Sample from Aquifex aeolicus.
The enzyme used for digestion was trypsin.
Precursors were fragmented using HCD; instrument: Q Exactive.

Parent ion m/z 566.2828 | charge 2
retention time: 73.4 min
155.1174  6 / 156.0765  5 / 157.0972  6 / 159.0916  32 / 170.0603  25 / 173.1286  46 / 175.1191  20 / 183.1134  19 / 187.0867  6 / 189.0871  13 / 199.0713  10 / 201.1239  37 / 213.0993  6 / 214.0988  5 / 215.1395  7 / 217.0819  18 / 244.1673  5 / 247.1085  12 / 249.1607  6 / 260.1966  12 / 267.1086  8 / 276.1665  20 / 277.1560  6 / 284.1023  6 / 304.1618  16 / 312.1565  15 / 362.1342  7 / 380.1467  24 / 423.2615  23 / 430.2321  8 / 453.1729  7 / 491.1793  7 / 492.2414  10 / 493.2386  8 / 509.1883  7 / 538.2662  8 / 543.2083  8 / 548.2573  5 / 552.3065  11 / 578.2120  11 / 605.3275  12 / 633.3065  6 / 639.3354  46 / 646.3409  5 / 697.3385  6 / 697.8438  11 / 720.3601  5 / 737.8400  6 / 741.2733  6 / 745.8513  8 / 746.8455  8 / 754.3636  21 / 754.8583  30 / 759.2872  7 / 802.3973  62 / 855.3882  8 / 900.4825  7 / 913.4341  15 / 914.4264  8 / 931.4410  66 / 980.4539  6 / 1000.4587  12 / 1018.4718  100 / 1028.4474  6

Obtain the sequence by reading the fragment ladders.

The neutral mass calculated from the precursor m/z 566.2828 and charge 2+ is 1130.551 Da.

y ions in order from the C-terminus, measured from water plus a proton (19.018):
y2 260.1966: +241.1788 = tentatively K + L/I, order unknown
y3 423.2615: +163.0649 = Y
y4 552.3065: +129.0450 = E
y5 639.3354: +87.0289 = S
y6 802.3973: +163.0619 = Y
y7 931.4410: +129.0437 = E
y8 1018.4718: +87.0308 = S
Final y -> MH+: 113.09 = L/I

Putting the steps together: LSEYSEY(241.1788 Da). This is not a full sequence. Each L may be isoleucine.

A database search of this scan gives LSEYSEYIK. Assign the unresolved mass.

IK accounts for the 241.1788 gap (calc. 241.179).
Peptide mass: 1130.550 Da (calculated).

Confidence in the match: 99%
Fragment annotation:
m/z 1018.47: y8
m/z 931.44: y7
m/z 802.40: y6
m/z 639.34: y5
m/z 173.13: a2
m/z 201.12: b2
m/z 380.15: internal SEY
m/z 423.26: y3
m/z 183.11: b2-H2O
m/z 217.08: internal SE
m/z 913.43: y7-H2O
m/z 312.16: b3-H2O
m/z 189.09: internal SE-CO
m/z 1000.46: y8-H2O
m/z 260.20: y2
m/z 552.31: y4
m/z 199.07: internal SE-H2O
m/z 914.43: y7-NH3
m/z 543.21: internal YSEY
m/z 509.19: internal EYSE
m/z 362.13: internal SEY-H2O
m/z 277.16: internal YI
m/z 249.16: internal YI-CO